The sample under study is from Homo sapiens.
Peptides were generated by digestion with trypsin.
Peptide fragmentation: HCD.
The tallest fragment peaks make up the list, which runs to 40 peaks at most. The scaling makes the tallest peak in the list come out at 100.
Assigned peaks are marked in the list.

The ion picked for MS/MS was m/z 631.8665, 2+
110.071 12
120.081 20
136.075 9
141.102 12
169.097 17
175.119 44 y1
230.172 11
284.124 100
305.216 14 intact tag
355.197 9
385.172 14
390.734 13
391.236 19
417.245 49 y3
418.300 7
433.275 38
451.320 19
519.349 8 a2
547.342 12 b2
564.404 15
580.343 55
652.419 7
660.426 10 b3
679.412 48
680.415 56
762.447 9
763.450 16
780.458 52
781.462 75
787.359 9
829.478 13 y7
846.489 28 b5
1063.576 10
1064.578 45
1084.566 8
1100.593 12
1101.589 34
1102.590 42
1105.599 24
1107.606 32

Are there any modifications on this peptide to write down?
Affirmative: a TMTpro tag on the N-terminus.

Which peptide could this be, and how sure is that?
[TMTpro]-ELLADLER (confidence 0.98)

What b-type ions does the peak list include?
b2, b3 and b5.